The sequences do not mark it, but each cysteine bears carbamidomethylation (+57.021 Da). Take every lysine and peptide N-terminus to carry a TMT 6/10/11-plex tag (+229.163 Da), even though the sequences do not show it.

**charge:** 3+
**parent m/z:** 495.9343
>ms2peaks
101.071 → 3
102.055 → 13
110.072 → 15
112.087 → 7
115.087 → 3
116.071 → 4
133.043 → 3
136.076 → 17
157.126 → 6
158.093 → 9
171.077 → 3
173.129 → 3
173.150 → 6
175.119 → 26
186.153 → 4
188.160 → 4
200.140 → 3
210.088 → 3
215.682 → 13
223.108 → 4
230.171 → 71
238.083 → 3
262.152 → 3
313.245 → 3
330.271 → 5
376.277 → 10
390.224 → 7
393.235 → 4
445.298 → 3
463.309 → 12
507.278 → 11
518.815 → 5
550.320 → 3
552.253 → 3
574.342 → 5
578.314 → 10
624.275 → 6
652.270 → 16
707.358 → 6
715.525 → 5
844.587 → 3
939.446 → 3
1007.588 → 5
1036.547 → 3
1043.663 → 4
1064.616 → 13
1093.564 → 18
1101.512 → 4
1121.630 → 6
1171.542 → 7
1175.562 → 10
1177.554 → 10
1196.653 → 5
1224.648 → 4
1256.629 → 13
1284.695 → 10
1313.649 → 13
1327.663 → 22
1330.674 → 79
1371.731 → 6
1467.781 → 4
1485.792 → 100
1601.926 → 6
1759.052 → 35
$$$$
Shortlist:
1. YGGAEKCSR, probability 0.99
PTMs: only the fixed ones
Molecular formula: C57[13C]8H106N16[15N]2O19S
Calculated mass: 1484.7811 Da
Precursor mass error: -0.0 ppm
Intensity explained: 46%
Bonds covered: 8 of 8
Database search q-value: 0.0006
From protein: Cysteine and glycine-rich protein 2 (CSRP2, Q16527)
Position in protein: 113-121
Taxon: Homo sapiens
Observed mass: 1484.781 Da
Fragment matches: immonium E at 102.055, immonium R-NH3 at 112.087, immonium C(cam) at 133.043, immonium Y at 136.076, y(1)-NH3+ at 158.093, y(1)+ at 175.119, tag ion at 230.171, y(2)+ at 262.152, y(4)++ at 390.224, b(1)+ at 393.235, b(3)+ at 507.278, a(4)+ at 550.320, b(4)+ at 578.314, b(5)+ at 707.358, y(7)+ at 1036.547, b(6)+ at 1064.616, y(8)+ at 1093.564, a(7)+ at 1196.653, b(7)+ at 1224.648, precursor+ at 1485.792

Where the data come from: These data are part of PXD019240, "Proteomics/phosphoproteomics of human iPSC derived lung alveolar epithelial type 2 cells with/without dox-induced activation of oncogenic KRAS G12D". The sample analysed here came from Homo sapiens. The sample: strain: iPSC line with NKX2-1 GFP and SFTPC tdTomato reporters; material: iPSC-derived alveolar epithelial type 2 cells; genotype: doxycycline-inducible KRAS G12D in AAVS1; extract: whole proteome; tmt mix: doxycycline vs vehicle. The proteins underwent trypsin digestion. Measured on Q Exactive HF-X. Multiply charged fragments may be listed at their singly charged m/z, since the data were charge-deconvoluted.